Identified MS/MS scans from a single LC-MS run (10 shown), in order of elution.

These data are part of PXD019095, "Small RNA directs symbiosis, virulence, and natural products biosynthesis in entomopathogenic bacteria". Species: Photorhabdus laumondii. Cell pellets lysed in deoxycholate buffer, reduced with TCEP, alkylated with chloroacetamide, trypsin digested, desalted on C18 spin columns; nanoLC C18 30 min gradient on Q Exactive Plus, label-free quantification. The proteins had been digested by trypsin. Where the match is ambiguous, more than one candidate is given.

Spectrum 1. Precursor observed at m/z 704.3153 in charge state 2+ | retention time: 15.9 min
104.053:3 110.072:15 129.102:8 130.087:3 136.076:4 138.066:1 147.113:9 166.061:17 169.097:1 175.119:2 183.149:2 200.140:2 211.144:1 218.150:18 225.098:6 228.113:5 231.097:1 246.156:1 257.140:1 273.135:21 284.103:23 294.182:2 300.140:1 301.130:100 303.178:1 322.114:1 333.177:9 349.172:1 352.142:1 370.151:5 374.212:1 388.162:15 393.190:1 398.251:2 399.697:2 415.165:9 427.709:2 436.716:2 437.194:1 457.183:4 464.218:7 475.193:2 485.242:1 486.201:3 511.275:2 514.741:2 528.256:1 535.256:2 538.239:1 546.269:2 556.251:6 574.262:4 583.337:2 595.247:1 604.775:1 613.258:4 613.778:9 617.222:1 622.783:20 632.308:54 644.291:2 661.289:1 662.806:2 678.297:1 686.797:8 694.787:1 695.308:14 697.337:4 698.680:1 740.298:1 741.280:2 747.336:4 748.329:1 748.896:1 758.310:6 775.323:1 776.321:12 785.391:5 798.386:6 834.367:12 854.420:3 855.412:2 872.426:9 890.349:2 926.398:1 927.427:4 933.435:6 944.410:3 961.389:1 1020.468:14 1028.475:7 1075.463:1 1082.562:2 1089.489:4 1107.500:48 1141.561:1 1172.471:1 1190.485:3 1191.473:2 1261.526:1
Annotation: 104.053 imm(M), 110.072 imm(H), 129.102 y1-H2O, 130.087 y1-NH3, 136.076 imm(Y), 147.113 y1, 169.097 PA internal, 200.140 y2-H2O, 218.150 y2, 225.098 HS internal, 273.135 a2, 300.140 PAM internal, 301.130 b2, 333.177 y3, 370.151 b3-H2O, 388.162 b3, 415.165 DPAM internal, 437.194 b8++, 457.183 b4-H2O, 464.218 y4, 475.193 b4, 486.201 PAMDA internal, 535.256 y5, 546.269 a5, 556.251 b5-H2O, 574.262 b5, 613.778 y12-H2O++, 622.783 y12++, 632.308 y6, 661.289 b6, 695.308 precursor-H2O++, 747.336 y7, 748.329 a7, 758.310 b7-H2O, 776.321 b7, 834.367 y8, 926.398 b9-H2O, 933.435 y9, 944.410 b9, 1020.468 y10, 1089.489 y11-H2O, 1107.500 y11, 1172.471 b11-H2O, 1190.485 b11, 1191.473 b11 M+1, 1261.526 b12
Best hit: YHSSVSDPAMDAK (0.99)
Molecular formula: C59H90N16O22S
Theoretical neutral mass: 1406.6136 Da
Precursor mass error: +1.7 ppm
Share of listed intensity explained: 75%
Cleavages seen: 12 of 12
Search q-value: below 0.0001
Source protein: 2-oxoglutarate dehydrogenase E1 component (sucA, A0A6L9JM94)
Protein's organism: Photorhabdus laumondii
Order taken from the database: none

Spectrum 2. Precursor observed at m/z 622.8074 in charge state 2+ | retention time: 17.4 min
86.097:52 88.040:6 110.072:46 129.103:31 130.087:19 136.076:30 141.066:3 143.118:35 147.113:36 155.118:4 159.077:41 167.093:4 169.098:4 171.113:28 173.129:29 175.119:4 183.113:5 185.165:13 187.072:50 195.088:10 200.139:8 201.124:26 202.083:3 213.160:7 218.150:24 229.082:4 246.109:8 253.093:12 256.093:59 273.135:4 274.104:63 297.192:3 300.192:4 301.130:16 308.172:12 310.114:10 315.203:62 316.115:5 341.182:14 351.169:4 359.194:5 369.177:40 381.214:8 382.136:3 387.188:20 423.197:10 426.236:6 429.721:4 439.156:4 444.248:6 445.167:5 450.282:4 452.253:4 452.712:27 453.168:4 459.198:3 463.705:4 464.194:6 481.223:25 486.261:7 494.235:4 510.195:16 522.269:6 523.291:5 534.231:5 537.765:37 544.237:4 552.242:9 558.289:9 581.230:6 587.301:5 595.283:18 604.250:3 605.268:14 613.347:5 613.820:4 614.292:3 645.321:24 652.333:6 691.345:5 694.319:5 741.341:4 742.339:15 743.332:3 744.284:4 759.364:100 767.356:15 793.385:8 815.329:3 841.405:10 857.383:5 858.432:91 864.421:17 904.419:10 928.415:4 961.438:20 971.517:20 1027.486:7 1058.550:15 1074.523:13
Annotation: 86.097 imm(L/I), 88.040 a1, 129.103 y1-H2O, 130.087 y1-NH3, 147.113 y1, 159.077 a2, 169.098 PA internal, 185.165 LV-CO internal, 187.072 b2, 200.139 y2-H2O, 201.124 y2-NH3, 202.083 NS internal, 213.160 LV internal, 218.150 y2, 246.109 a3, 256.093 b3-H2O, 274.104 b3, 297.192 y3-H2O, 300.192 SLV internal, 315.203 y3, 359.194 a4, 369.177 b4-H2O, 387.188 b4, 426.236 y4-H2O, 429.721 y8++, 444.248 y4, 445.167 NSNE internal, 486.261 b5, 558.289 y5, 614.292 precursor-NH3++, 645.321 y6, 742.339 y7-NH3, 743.332 y7-NH3 M+1, 759.364 y7, 841.405 y8-NH3, 858.432 y8, 971.517 y9, 1058.550 y10
Best hit: DASLVNSNEPAK (0.99)
Molecular formula: C51H85N15O21
Theoretical neutral mass: 1243.6044 Da
Precursor mass error: -3.4 ppm
Share of listed intensity explained: 58%
Cleavages seen: 10 of 11
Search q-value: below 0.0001
Source protein: Leucine--tRNA ligase (leuS, Q7N755)
Protein's organism: Photorhabdus laumondii
Order taken from the database: D1-A2

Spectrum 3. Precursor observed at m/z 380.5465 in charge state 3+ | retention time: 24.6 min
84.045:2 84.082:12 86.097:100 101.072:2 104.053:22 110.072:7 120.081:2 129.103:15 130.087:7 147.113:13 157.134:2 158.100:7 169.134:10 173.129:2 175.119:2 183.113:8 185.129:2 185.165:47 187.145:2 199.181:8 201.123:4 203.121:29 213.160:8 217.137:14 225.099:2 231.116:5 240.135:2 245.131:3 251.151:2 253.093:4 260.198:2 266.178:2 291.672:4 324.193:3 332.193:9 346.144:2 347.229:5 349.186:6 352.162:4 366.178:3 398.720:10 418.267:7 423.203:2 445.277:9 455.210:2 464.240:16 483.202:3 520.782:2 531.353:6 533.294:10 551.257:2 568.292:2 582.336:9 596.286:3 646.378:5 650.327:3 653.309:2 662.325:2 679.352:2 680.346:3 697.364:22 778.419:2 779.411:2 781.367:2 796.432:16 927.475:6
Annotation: 84.045 imm(Q-NH3), 84.082 imm(K-NH3), 86.097 imm(L/I), 101.072 imm(Q), 104.053 imm(M), 110.072 imm(H), 129.103 y1-H2O, 130.087 y1-NH3, 147.113 y1, 185.165 a2, 203.121 MV-CO internal, 213.160 b2, 217.137 IM-CO internal, 225.099 DH-CO internal, 231.116 MV internal, 245.131 IM internal, 251.151 HL internal, 253.093 DH internal, 291.672 y5++, 332.193 y3, 346.144 MVD internal, 349.186 y6++, 352.162 VDH internal, 366.178 DHL internal, 398.720 y7++, 423.203 DHLG internal, 445.277 y4, 464.240 y8++, 483.202 MVDH internal, 520.782 y9++, 582.336 y5, 679.352 y6-H2O, 697.364 y6, 778.419 y7-H2O, 779.411 y7-NH3, 796.432 y7, 927.475 y8
Best hit: VIMVDHLGQK (0.99)
Molecular formula: C50H86N14O14S
Theoretical neutral mass: 1138.6169 Da
Precursor mass error: +0.7 ppm
Share of listed intensity explained: 80%
Cleavages seen: 8 of 9
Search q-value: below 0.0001
Source protein: Phosphoglucosamine mutase (glmM, Q7MYY3)
Protein's organism: Photorhabdus laumondii
Order taken from the database: G8-Q9

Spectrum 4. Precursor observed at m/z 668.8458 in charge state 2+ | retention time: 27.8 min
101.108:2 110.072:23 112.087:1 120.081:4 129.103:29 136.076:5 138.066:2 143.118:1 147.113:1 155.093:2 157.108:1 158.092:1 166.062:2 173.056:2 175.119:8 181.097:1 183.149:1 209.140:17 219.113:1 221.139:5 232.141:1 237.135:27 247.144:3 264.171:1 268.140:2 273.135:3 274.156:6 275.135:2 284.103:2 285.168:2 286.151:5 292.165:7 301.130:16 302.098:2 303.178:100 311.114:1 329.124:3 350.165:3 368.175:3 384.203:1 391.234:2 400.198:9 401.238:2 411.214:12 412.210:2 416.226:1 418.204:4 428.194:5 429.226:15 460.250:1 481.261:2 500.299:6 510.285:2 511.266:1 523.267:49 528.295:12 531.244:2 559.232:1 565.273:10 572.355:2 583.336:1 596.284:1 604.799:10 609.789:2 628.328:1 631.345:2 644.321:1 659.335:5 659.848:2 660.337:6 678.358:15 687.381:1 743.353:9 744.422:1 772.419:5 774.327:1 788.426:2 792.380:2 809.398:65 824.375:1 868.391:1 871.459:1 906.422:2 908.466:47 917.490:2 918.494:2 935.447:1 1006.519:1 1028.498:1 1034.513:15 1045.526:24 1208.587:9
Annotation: 101.108 a1, 110.072 imm(H), 112.087 imm(R-NH3), 120.081 imm(F), 136.076 imm(Y), 157.108 y1-H2O, 158.092 y1-NH3, 175.119 y1, 209.140 HV-CO internal, 237.135 HV internal, 264.171 a2, 273.135 YH-CO internal, 274.156 b2-H2O, 285.168 y2-H2O, 286.151 y2-NH3, 292.165 b2, 301.130 YH internal, 303.178 y2, 368.175 HVM internal, 400.198 y3-H2O, 411.214 b3-H2O, 412.210 b3-H2O M+1, 418.204 y3, 429.226 b3, 460.250 b7++, 481.261 HVML internal, 500.299 a4, 510.285 b4-H2O, 511.266 b4-NH3, 523.267 y8++, 528.295 b4, 531.244 YHVM internal, 565.273 y4, 596.284 y9-NH3++, 604.799 y9++, 631.345 a5, 659.335 b5, 660.337 precursor-NH3++, 678.358 y5, 744.422 a6, 772.419 b6, 809.398 y6, 908.466 y7, 1006.519 a8, 1028.498 y8-NH3, 1034.513 b8, 1045.526 y8, 1208.587 y9
Best hit: KYHVMLFDQR (0.99)
Molecular formula: C61H93N17O15S
Theoretical neutral mass: 1335.6758 Da
Precursor mass error: +0.9 ppm
Share of listed intensity explained: 83%
Cleavages seen: 9 of 9
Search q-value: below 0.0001
Source protein: Proline iminopeptidase (pip, A0A6L9JPC1)
Protein's organism: Photorhabdus laumondii
Order taken from the database: none

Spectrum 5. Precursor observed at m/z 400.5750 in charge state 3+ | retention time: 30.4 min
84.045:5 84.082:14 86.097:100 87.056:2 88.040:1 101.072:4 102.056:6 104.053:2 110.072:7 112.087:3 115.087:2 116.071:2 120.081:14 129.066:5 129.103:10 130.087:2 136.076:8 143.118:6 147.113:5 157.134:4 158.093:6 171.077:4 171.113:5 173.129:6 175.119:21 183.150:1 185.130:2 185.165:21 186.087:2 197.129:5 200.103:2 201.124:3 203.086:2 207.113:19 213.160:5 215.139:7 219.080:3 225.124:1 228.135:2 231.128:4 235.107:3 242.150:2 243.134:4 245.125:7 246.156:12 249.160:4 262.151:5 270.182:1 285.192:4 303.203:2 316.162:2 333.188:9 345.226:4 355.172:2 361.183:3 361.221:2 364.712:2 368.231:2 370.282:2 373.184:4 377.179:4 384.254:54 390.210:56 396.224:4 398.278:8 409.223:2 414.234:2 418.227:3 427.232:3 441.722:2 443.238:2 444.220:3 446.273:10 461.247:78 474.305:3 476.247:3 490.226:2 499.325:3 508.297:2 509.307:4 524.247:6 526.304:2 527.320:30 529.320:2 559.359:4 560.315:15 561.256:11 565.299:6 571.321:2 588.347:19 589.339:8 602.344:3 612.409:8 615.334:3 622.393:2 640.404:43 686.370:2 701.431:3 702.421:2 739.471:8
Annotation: 84.045 imm(E-H2O), 84.082 imm(K-NH3), 86.097 imm(L/I), 101.072 AG-CO internal, 102.056 imm(E), 112.087 imm(R-NH3), 129.066 AG internal, 143.118 VA-CO internal, 158.093 y1-NH3, 171.113 VA internal, 175.119 y1, 185.165 VI-CO internal, 200.103 AGA internal, 213.160 VI internal, 215.139 IE-CO internal, 225.124 IE-H2O internal, 228.135 VAG internal, 231.128 y5++, 243.134 IE internal, 245.125 y2-NH3, 262.151 y2, 270.182 GVI internal, 285.192 b3, 316.162 y3-NH3, 333.188 y3, 370.282 a4, 373.184 y4-NH3, 390.210 y4, 398.278 b4, 443.238 y5-H2O, 444.220 y5-NH3, 461.247 y5, 499.325 a5, 509.307 b5-H2O, 527.320 b5, 560.315 y6, 612.409 a6, 622.393 b6-H2O, 640.404 b6, 739.471 b7
Best hit: KGVIEIVAGASR (0.99)
Molecular formula: C52H94N16O16
Theoretical neutral mass: 1198.7034 Da
Precursor mass error: -0.2 ppm
Share of listed intensity explained: 63%
Cleavages seen: 9 of 11
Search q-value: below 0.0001
Source protein: LexA repressor (lexA, Q7MZB8)
Protein's organism: Photorhabdus laumondii
Order taken from the database: K1-V3

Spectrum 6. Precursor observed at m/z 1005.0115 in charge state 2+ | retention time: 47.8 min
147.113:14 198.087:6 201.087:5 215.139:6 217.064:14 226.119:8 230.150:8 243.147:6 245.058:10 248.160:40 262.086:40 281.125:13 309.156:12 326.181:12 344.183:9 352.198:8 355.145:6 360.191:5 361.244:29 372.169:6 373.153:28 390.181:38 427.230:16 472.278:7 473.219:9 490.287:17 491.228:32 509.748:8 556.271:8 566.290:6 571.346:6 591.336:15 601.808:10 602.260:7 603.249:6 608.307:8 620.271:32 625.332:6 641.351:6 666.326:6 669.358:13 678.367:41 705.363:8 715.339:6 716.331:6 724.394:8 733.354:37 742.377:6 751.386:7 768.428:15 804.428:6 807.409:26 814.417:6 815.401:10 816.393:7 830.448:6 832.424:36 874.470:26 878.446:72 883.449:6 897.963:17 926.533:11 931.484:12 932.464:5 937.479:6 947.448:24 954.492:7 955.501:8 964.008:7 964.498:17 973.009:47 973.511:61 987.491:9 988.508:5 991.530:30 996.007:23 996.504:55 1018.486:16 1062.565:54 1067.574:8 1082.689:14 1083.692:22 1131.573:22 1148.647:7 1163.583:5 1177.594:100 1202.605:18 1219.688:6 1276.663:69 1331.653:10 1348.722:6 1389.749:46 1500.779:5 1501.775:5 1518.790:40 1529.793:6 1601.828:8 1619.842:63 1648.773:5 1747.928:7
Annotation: 147.113 y1, 198.087 b2-CH4SO, 201.087 AE internal, 215.139 LT internal, 230.150 y2-H2O, 243.147 NK internal, 245.058 b2-NH3, 248.160 y2, 262.086 b2, 326.181 b3-CH4SO, 344.183 TEL internal, 361.244 y3, 372.169 b3-H2O, 373.153 b3-NH3, 390.181 b3, 427.230 b4-CH4SO, 472.278 y4-H2O, 473.219 b4-H2O, 490.287 y4, 491.228 b4, 509.748 b9++, 556.271 b5-CH4SO, 566.290 b10++, 591.336 y5, 601.808 b11++, 602.260 b5-H2O, 603.249 b5-NH3, 620.271 b5, 666.326 b12++, 669.358 b6-CH4SO, 678.367 y6, 705.363 a6, 715.339 b6-H2O, 716.331 b6-NH3, 733.354 b6, 768.428 b7-CH4SO, 804.428 a7, 807.409 y7, 814.417 b7-H2O, 815.401 b7-NH3, 816.393 b7-NH3 M+1, 832.424 b7, 874.470 y16++, 878.446 y8, 883.449 b8-CH4SO, 931.484 y17++, 947.448 b8, 954.492 b9-CH4SO, 955.501 b9-CH4SO M+1, 973.009 precursor-CH4SO++, 973.511 y9-H2O, 991.530 y9, 996.007 precursor-H2O++, 996.504 precursor-NH3++, 1018.486 b9, 1062.565 y10, 1067.574 b10-CH4SO, 1131.573 b10, 1177.594 y11, 1202.605 b11, 1276.663 y12, 1331.653 b12, 1389.749 y13, 1500.779 y14-H2O, 1501.775 y14-H2O M+1, 1518.790 y14, 1601.828 y15-H2O, 1619.842 y15, 1648.773 b15, 1747.928 y16
Best hit: M(+15.99)NKTELVDAIAESTELTK (0.99)
Molecular formula: C84H145N21O33S
Theoretical neutral mass: 2008.0034 Da
Precursor mass error: +2.5 ppm
Share of listed intensity explained: 85%
Cleavages seen: 17 of 17
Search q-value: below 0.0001
Source protein: DNA-binding protein HU-alpha (hupA, A0A6L9JV78)
Protein's organism: Photorhabdus laumondii
Order taken from the database: none

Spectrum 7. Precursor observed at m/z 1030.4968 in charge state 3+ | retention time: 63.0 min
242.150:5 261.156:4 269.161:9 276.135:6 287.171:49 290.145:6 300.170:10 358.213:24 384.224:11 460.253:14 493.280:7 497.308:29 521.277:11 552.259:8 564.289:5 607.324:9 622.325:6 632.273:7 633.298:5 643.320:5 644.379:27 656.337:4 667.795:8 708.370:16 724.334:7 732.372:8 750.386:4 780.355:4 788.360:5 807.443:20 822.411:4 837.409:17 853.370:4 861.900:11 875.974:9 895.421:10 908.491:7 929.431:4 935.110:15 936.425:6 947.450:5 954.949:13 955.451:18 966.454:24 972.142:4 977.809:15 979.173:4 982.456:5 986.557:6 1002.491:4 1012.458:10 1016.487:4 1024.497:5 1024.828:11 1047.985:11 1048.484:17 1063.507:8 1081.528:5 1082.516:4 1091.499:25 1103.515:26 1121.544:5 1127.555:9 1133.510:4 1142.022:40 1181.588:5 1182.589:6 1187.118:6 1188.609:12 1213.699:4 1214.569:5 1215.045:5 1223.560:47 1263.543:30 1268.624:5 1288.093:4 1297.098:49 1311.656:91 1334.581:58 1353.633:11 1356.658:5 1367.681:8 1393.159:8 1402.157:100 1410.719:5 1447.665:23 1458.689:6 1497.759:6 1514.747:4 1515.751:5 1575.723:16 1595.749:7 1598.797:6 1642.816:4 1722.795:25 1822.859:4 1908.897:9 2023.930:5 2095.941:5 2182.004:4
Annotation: 242.150 QI internal, 261.156 IF internal, 269.161 b3-H2O, 276.135 FQ internal, 287.171 b3, 290.145 y2, 358.213 PIF internal, 384.224 b4, 460.253 y4, 497.308 b5, 521.277 PIFY internal, 552.259 y9++, 607.324 y5, 622.325 PIFYT internal, 632.273 y10++, 644.379 b6, 667.795 y11++, 708.370 y6, 724.334 y12++, 788.360 y13++, 807.443 b7, 837.409 y7, 861.900 y14++, 908.491 b8, 935.110 y24+++, 954.949 y16++, 955.451 y16++ M+1, 966.454 y8, 977.809 y25+++, 1012.458 y17++, 1024.497 precursor-H2O+++, 1024.828 precursor-NH3+++, 1047.985 y18++, 1048.484 y18++ M+1, 1091.499 y19++, 1103.515 y9, 1133.510 y20-NH3++, 1142.022 y20++, 1181.588 b11, 1182.589 b11 M+1, 1215.045 y21-NH3++, 1223.560 y21++, 1263.543 y10, 1268.624 b12, 1288.093 y22-H2O++, 1297.098 y22++, 1334.581 y11, 1353.633 y23++, 1367.681 b13, 1393.159 y24-H2O++, 1402.157 y24++, 1447.665 y12, 1514.747 b14, 1575.723 y13, 1642.816 b15, 1722.795 y14, 1908.897 y16, 2023.930 y17, 2182.004 y19
Best hit: TGKPIFYTSADSVFQIAC(+57.02)HEETFGLDR (0.99)
Molecular formula: C138H205N35O44S
Theoretical neutral mass: 3088.4600 Da
Precursor mass error: +2.8 ppm
Share of listed intensity explained: 75%
Cleavages seen: 23 of 26
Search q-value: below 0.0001
Source protein: Phosphopentomutase (deoB, Q7N931)
Protein's organism: Photorhabdus laumondii
Order taken from the database: T1-G2, G24-L25, D26-R27
Likely also present: LWYTSVPSPAELGNEIER (2+, m/z 1031.02): 300.170 b2, 564.289 b4, 750.386 b6, 1311.656 y12, 1410.719 y13, 1497.759 y14, 1515.751 b14, 1598.797 y15

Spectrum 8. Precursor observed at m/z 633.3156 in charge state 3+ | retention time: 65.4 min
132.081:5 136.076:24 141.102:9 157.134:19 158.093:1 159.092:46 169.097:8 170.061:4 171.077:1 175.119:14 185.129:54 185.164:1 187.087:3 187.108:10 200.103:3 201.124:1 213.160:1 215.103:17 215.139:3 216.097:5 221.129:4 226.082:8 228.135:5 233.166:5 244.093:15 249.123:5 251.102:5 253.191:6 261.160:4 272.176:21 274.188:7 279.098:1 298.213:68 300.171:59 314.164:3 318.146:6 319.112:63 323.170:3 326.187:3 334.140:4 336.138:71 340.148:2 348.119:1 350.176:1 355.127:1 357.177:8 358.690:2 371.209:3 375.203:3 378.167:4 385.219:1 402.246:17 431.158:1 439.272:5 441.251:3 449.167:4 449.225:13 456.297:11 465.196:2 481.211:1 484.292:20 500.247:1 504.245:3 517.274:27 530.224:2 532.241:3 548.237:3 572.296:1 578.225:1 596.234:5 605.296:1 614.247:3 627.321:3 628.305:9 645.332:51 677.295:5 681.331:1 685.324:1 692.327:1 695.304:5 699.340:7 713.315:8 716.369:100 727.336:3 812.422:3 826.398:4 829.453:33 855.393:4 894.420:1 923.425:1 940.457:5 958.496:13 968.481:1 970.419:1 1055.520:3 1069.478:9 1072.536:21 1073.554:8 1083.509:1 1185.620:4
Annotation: 136.076 imm(Y), 158.093 y1-NH3, 175.119 y1, 187.108 a2, 215.103 b2, 274.188 y2, 314.164 y5-H2O++, 323.170 y5++, 357.177 INE internal, 358.690 y6++, 375.203 FIN internal, 378.167 b3, 385.219 y3-NH3, 402.246 y3, 465.196 b4, 500.247 y4-NH3, 504.245 FINE internal, 517.274 y4, 548.237 b5-H2O, 628.305 y5-NH3, 645.332 y5, 685.324 a6, 695.304 b6-H2O, 699.340 y6-NH3, 713.315 b6, 716.369 y6, 812.422 y7-NH3, 826.398 b7, 829.453 y7, 958.496 y8, 1055.520 y9-NH3, 1069.478 b9, 1072.536 y9, 1073.554 y9 M+1, 1185.620 y10
Best hit: VDYSTFINELAQDQVR (0.99)
Molecular formula: C83H128N22O29
Theoretical neutral mass: 1896.9218 Da
Precursor mass error: +1.7 ppm
Share of listed intensity explained: 41%
Cleavages seen: 13 of 15
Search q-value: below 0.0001
Source protein: ATP-dependent zinc metalloprotease FtsH (ftsH, A0A6L9JP09)
Protein's organism: Photorhabdus laumondii
Order taken from the database: V1-D2, T5-F6

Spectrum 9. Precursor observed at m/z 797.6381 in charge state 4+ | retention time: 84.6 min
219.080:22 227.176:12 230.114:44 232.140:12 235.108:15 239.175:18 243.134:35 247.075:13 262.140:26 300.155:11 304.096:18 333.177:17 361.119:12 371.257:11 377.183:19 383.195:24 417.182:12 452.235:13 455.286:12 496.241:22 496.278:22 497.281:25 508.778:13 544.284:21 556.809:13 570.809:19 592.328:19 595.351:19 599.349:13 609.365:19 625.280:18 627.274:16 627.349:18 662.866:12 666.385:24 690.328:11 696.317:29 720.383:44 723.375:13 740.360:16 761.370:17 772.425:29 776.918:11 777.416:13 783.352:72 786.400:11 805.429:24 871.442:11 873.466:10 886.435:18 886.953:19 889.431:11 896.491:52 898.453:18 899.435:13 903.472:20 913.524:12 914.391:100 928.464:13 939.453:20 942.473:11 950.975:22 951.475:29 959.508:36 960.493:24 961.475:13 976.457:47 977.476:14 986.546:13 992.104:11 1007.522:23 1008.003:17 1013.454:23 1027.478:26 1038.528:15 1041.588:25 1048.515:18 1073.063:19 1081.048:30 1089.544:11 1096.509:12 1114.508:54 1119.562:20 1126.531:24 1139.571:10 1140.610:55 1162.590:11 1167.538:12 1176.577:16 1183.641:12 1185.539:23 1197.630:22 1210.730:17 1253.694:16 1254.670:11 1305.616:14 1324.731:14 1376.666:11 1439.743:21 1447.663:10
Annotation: 243.134 b2, 262.140 y2, 300.155 LAD internal, 304.096 GMD internal, 333.177 y3, 417.182 DLGM internal, 496.241 y4, 497.281 b9++, 544.284 PFLAD internal, 570.809 b10++, 599.349 b5, 625.280 y5, 627.349 b11++, 662.866 b12++, 696.317 y6, 720.383 b13++, 776.918 b14++, 777.416 b14++ M+1, 783.352 y7, 805.429 b15++, 896.491 b8, 914.391 y8, 928.464 b17++, 1027.478 y9, 1081.048 b20++, 1096.509 y10-H2O, 1114.508 y10, 1140.610 b10, 1167.538 y11-H2O, 1185.539 y11, 1253.694 b11, 1324.731 b12, 1439.743 b13, 1447.663 y13
Best hit: IELSRPEAPFLADLGMDFASIMSAEYADK (0.99)
Molecular formula: C142H219N33O46S2
Theoretical neutral mass: 3186.5253 Da
Precursor mass error: -0.6 ppm
Share of listed intensity explained: 44%
Cleavages seen: 22 of 28
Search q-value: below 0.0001
Source protein: ABC transporter substrate-binding protein (GPY51_08030, A0A6L9JHH2)
Protein's organism: Photorhabdus laumondii
Order taken from the database: I1-E2, L3-R5, P6-A8, D28-K29

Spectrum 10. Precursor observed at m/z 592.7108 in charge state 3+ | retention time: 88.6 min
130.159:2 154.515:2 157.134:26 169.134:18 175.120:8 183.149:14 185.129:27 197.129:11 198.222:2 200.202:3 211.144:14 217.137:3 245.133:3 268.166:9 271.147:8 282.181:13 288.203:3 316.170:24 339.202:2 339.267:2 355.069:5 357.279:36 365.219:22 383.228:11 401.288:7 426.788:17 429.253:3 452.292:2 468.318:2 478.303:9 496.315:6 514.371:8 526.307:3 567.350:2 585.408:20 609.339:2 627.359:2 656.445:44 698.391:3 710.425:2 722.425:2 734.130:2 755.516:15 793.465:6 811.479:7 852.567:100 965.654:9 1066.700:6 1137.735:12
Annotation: 157.134 a2, 169.134 PV-CO internal, 175.120 y1, 183.149 LP-CO internal, 185.129 b2, 197.129 PV internal, 211.144 LP internal, 217.137 LM-CO internal, 245.133 LM internal, 268.166 PVA internal, 282.181 PIA internal, 288.203 y2, 316.170 b3, 339.202 PVAA internal, 383.228 PIAT internal, 401.288 y3, 426.788 y8++, 429.253 b4, 452.292 PVAAL internal, 496.315 PIATL internal, 514.371 y4, 526.307 b5, 585.408 y5, 656.445 y6, 710.425 b7, 755.516 y7, 793.465 b8-H2O, 811.479 b8, 852.567 y8, 965.654 y9, 1066.700 y10, 1137.735 y11
Best hit: ALMLPIATLPVAALLLR (0.99)
Molecular formula: C84H150N20O19S
Theoretical neutral mass: 1775.1107 Da
Precursor mass error: -0.1 ppm
Share of listed intensity explained: 81%
Cleavages seen: 15 of 16
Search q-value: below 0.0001
Source protein: PTS N-acetyl-D-glucosamine transporter (GPY51_11950, A0A6L9JJD3)
Protein's organism: Photorhabdus laumondii
Order taken from the database: A1-L2